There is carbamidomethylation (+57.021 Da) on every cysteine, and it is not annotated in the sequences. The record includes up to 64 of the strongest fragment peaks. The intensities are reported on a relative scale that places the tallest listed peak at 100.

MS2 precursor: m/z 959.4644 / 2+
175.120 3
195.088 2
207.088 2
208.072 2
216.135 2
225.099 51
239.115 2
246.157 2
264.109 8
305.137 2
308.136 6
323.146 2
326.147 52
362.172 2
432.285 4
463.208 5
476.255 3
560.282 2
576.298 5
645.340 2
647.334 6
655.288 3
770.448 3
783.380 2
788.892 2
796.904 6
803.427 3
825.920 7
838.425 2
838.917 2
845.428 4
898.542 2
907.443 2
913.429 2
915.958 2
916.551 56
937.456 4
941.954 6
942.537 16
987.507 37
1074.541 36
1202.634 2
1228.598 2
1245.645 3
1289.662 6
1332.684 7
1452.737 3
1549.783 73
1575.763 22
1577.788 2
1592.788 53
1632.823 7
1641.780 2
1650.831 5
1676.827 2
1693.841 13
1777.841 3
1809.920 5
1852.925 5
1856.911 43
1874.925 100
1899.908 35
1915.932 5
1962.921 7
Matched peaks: -
Peptide candidates: unknown

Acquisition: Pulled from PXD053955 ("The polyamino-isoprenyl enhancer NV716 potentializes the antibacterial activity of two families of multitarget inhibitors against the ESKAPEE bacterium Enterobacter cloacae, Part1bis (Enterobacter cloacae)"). The sample under study is from Enterobacter cloacae. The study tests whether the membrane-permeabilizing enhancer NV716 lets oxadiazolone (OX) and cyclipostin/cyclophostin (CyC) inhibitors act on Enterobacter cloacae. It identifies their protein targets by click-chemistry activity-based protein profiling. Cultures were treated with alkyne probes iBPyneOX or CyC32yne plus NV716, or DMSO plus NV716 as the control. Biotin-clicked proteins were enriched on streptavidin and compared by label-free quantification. Sample details: strain: ATCC 23355; material: cell lysate; extract: streptavidin enrichment of click-labelled proteins. The protease used was trypsin. Which instrument? Q Exactive Plus. These are deconvoluted peaks, so an ion of higher charge, the precursor included, can appear at its 1+ m/z.